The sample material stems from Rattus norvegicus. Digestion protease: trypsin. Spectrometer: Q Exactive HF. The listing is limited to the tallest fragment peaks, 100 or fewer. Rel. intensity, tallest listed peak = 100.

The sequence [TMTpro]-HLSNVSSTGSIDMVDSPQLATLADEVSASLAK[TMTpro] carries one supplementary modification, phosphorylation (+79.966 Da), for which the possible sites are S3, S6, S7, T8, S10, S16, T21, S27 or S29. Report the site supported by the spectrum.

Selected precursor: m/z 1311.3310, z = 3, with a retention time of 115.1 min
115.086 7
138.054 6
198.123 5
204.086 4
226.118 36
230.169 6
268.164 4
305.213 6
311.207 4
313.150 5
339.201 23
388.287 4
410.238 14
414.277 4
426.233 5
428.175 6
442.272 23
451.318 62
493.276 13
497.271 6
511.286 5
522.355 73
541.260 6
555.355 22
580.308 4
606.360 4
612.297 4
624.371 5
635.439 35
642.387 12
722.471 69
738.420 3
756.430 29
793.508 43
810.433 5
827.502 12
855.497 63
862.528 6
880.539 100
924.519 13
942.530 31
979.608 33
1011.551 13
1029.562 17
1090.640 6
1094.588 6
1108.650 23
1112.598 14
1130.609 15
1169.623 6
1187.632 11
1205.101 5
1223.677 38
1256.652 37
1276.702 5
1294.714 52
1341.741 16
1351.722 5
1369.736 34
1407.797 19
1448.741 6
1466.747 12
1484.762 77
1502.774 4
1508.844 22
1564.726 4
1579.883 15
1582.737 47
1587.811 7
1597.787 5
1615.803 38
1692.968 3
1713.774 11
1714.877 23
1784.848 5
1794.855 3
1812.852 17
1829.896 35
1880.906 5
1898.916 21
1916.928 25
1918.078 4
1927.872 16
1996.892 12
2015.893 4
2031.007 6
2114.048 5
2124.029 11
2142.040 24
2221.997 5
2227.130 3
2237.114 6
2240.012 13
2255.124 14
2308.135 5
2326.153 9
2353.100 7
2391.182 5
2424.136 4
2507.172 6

On the basis of b8 at 1130.609 and b9 at 1187.632, the site that fits is S10, not T8. The site that agrees with b7 at 1029.562, b8 at 1130.609 and b9 at 1187.632 is S10 and not S7. Fits S10, not S6: b6 at 942.530, b7 at 1029.562 and b8 at 1130.609. The site is S10: [TMTpro]-HLSNVSSTGS[Phospho]IDMVDSPQLATLADEVSASLAK[TMTpro].

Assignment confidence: very strong, 99%
Marked peaks: 880.539: y6, 1484.762: b12-H3PO4, 522.355: y2, 722.471: y4, 855.497: b5, 451.318: y1, 1294.714: y10, 1582.737: b12, 793.508: y5, 1615.803: b13-H3PO4, 1223.677: y9, 1256.652: b10-H3PO4, 226.118: internal PQ, 1829.896: b15-H3PO4, 635.439: y3, 1369.736: b11-H3PO4, 979.608: y7, 942.530: b6, 756.430: b4, 1916.928: b16-H3PO4, 2142.040: b18-H3PO4, 442.272: b1, 339.201: internal PQL, 1714.877: b14-H3PO4, 1108.650: y8, 555.355: b2, 1508.844: y12, 1407.797: y11, 1029.562: b7, 1812.852: b14, 1927.872: b15, 1130.609: b8, 1579.883: y13, 1112.598: b8-H2O, 2255.124: b19-H3PO4, 410.238: internal PQLA, 1011.551: b7-H2O, 2240.012: b18, 924.519: b6-H2O, 642.387: b3, 827.502: a5, 1996.892: b16-H2O, 1713.774: b13, 1187.632: b9, 2326.153: b20-H3PO4, 2353.100: b19, 305.213: intact tag, 1169.623: b9-H2O, 1090.640: y8-H2O, 428.175: internal DSPQ, 2507.172: b21-H2O, 862.528: y6-H2O, 2221.997: b18-H2O, 1276.702: y10-H2O, 511.286: internal PQLAT, 426.233: internal SPQL, 624.371: b3-H2O, 1784.848: a14, 313.150: internal SPQ, 198.123: internal PQ-CO, 414.277: a1, 1564.726: b12-H2O, 2424.136: b20, 1918.078: y16, 738.420: b4-H2O, 1692.968: y14